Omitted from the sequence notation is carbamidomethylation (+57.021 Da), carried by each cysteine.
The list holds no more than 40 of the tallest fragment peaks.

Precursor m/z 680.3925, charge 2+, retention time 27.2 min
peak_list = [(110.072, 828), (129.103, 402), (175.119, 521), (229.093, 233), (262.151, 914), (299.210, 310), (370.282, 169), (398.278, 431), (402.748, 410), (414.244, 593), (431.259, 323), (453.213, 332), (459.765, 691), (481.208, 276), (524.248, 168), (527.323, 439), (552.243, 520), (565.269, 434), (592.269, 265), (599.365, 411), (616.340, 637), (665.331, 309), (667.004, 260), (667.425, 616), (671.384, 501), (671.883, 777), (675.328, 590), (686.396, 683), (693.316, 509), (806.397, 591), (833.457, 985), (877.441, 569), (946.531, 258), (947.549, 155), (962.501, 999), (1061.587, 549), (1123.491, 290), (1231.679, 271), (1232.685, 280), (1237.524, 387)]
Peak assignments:
- y1 +R, 175.119
- y4 +PAA, 414.244
- y6 +GK, 599.365
- y7 +S, 686.396
- y8 +F, 833.457
- y9 +E, 962.501
- y10 +V, 1061.587
- y12 +GI, 1231.679
- y12++, 616.340
- b3 +KGI, 299.210
- b4 +V, 398.278
- b5 +E, 527.323
- b9, 946.531
- a4, 370.282
- p-H2O++, 671.384
- p-NH3++, 671.883
- y12 13C, 1232.685
Peptide: KGIVEFSGKPAAR - 99%
Calculated monoisotopic mass: 1358.7670 Da; Mass error: +2.5 ppm; Cleavages seen: 8 of 12; Taxon: Homo sapiens

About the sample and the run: Derived from Homo sapiens. Conditions of this sample: strain: U2OS; extract: His10-SUMO-2 conjugate purification (denaturing). Fragment ions were generated by HCD.